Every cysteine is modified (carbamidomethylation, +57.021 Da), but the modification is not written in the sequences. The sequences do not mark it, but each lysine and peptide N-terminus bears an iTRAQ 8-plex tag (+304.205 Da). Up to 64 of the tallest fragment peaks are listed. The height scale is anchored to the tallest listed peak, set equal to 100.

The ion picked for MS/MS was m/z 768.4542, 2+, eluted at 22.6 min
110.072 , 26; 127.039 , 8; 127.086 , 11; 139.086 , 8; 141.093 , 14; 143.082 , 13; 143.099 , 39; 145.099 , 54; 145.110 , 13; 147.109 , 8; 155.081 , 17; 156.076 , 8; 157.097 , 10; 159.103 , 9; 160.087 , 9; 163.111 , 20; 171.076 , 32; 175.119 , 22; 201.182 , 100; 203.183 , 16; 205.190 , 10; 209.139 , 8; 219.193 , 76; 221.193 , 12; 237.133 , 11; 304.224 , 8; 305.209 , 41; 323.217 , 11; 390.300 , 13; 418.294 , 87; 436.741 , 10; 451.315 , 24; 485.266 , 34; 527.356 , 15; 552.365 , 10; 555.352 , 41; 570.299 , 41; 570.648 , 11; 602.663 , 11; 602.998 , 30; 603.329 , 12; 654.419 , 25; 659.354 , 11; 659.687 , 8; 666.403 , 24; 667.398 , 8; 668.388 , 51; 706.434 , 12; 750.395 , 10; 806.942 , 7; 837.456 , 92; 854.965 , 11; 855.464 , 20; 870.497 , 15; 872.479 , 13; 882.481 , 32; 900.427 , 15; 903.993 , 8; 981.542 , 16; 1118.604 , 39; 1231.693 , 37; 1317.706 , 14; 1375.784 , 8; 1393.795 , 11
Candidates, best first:
1. IHVTDNTK [0.99]
Mods: only the fixed ones
Calculated mass: 1534.8929 Da
Mass error: +0.6 ppm
Share of listed intensity explained: 28%
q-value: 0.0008
Source protein: CAP-Gly domain-containing protein (C7M84_013126, A0A3R7PEQ3)
Protein positions: 178-185
Neutral mass: 1534.894 Da
Assignments:
418.294  b1
305.209  cleaved tag
555.352  b2
1118.604  y7
882.481  y5
110.072  imm H
654.419  b3
666.403  y3
451.315  y1
981.542  y6
870.497  b5
527.356  a2
390.300  a1
552.365  y2

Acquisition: Material from Penaeus vannamei was analysed. Experimental condition: material: hepatopancreas; treatment: white spot syndrome virus infection; time: 12 h post infection. Proteins were subjected to digestion with trypsin. The experiment used Q Exactive HF as its mass spectrometer.